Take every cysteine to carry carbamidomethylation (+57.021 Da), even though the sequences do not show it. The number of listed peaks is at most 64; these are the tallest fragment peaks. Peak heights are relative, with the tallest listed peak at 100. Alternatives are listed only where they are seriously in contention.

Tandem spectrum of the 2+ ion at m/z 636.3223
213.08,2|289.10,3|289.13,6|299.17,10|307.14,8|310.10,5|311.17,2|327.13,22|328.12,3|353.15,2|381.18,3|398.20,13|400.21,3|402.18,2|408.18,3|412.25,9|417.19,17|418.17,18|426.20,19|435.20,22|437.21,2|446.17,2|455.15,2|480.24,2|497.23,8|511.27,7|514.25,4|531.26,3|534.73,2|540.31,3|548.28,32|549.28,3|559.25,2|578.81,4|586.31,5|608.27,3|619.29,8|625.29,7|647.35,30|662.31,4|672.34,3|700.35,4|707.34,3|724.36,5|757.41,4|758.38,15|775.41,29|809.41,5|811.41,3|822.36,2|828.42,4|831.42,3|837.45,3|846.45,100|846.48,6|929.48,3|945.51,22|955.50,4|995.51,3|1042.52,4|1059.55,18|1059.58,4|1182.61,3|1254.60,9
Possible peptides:
1) DPNVAQVIQCK (near certain, 99%)
Formula: C53H90N16O18S; Calculated monoisotopic mass: 1270.6340 Da; Intensity explained: 77%; Backbone bonds with an ion: 9 of 10; Observed mass: 1270.630 Da
Annotated peaks:
307.14: y2 +CK
435.20: y3 +Q
548.28: y4 +I
647.35: y5 +V
775.41: y6 +Q
846.45: y7 +A
945.51: y8 +V
1059.55: y9 +N
578.81: y10(2+) +P
327.13: b3 +DPN
426.20: b4 +V
497.23: b5 +A
625.29: b6 +Q
724.36: b7 +V
837.45: b8 +I
289.13: y2-H2O
417.19: y3-H2O
418.17: y3-NH3
531.26: y4-NH3
758.38: y6-NH3
1042.52: y9-NH3
310.10: b3-NH3
408.18: b4-H2O
608.27: b6-NH3
707.34: b7-NH3
398.20: a4
289.10: QC internal
311.17: PNV internal
402.18: IQC internal
412.25: AQVI internal

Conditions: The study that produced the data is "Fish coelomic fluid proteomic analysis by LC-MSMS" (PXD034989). The proteins were cleaved with trypsin. Instrument | timsTOF Pro.